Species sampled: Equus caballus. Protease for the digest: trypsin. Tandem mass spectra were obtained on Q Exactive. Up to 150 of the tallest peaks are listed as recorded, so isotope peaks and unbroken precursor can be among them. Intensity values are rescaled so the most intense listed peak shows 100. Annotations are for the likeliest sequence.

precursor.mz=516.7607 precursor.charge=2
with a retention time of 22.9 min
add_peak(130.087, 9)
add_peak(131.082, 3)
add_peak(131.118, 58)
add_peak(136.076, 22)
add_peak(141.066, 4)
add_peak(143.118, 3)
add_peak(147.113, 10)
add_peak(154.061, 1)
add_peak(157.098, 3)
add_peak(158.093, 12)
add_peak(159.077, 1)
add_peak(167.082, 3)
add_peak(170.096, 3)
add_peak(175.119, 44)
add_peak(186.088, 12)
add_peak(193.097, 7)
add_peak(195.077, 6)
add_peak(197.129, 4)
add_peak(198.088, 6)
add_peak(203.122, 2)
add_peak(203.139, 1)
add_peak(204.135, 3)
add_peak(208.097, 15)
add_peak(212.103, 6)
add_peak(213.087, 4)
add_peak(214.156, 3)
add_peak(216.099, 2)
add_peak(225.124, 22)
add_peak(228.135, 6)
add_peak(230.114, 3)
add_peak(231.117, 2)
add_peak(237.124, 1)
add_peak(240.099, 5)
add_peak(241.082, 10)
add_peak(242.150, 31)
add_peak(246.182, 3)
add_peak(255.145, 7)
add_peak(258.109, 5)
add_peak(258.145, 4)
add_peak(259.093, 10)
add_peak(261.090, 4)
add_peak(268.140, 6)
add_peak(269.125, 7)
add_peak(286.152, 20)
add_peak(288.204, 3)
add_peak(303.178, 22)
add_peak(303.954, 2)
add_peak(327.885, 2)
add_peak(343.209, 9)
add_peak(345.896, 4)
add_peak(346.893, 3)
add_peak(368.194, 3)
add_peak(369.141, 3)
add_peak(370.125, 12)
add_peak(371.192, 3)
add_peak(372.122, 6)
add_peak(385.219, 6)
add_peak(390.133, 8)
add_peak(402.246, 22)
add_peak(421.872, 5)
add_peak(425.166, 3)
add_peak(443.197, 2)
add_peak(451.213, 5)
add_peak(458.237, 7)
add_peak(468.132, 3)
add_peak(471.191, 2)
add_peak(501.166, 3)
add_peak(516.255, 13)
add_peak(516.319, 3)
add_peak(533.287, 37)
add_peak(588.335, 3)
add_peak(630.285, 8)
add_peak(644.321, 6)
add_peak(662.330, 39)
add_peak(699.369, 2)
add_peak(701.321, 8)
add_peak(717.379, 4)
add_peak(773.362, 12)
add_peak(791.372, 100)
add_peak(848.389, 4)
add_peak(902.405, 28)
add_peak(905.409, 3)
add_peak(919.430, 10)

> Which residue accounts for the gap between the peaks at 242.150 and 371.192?
The peaks are 129.042 apart, matching glutamate (E) with residue mass 129.043.

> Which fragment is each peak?
175.12 = y(1) +R | 303.18 = y(2) +Q | 402.25 = y(3) +V | 533.29 = y(4) +M | 662.33 = y(5) +E | 791.37 = y(6) +E | 919.43 = y(7) +Q | 242.15 = b(2) +LQ | 371.19 = b(3) +E | 158.09 = y(1)-NH3 | 286.15 = y(2)-NH3 | 385.22 = y(3)-NH3 | 644.32 = y(5)-H2O | 773.36 = y(6)-H2O | 902.41 = y(7)-NH3 | 451.21 = y(7)-H2O^2 | 225.12 = b(2)-NH3 | 214.16 = a(2) | 203.12 = int. MV-CO | 228.14 = int. VQ | 230.11 = int. QE-CO | 231.12 = int. MV | 240.10 = int. QE-H2O | 241.08 = int. EE-H2O | 258.11 = int. QE | 259.09 = int. EE | 261.09 = int. EM | 372.12 = int. EEM-H2O | 390.13 = int. EEM

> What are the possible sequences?
#1 LQEEMVQR: 0.99